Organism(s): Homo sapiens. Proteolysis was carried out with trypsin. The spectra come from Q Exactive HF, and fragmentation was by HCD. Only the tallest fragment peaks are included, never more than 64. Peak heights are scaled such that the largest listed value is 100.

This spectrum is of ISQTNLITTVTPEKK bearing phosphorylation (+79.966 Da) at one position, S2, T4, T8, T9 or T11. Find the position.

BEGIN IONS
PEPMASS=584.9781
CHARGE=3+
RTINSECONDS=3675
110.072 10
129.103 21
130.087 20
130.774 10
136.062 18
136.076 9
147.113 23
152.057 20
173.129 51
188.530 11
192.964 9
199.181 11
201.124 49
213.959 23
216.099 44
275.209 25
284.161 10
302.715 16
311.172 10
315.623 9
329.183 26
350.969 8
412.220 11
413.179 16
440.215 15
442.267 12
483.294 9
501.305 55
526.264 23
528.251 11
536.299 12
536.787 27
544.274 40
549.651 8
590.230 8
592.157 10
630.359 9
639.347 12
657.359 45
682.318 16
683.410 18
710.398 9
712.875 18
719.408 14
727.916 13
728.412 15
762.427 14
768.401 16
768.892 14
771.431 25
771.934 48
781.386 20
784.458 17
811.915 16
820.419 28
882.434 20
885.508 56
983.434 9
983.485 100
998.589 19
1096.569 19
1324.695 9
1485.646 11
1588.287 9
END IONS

The residue carrying it is T11: ISQTNLITTVT[Phospho]PEKK. y5 at 682.318 and y6 at 781.386: consistent with T11, not with T9. T11, not T8, is consistent with y5 at 682.318, y6 at 781.386 and y7 at 882.434. Agreement with b5 at 544.274, b6 at 657.359 and y8 at 983.485 is found for T11 but not for T4.

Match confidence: 0.99
Assignments: y1 147.113, y2 275.209, y4 501.305, y5 682.318, y6 781.386, y7 882.434, y8 983.485, y9 1096.569, y12++ 712.875, y14++ 820.419, b2 201.124, b3 329.183, b5 544.274, b6 657.359, y1-H2O 129.103, y1-NH3 130.087, y4-H2O 483.294, y6-H3PO4 683.410, y7-H3PO4 784.458, y8-H3PO4 885.508, y9-H3PO4 998.589, y13-H3PO4++ 727.916, y14-H3PO4++ 771.431, y14-NH3++ 811.915, b3-H2O 311.172, b4-H2O 412.220, b5-H2O 526.264, b6-H2O 639.347, a2 173.129, internal SQ 216.099, internal TNLI 442.267, y13-H3PO4++ M+1 728.412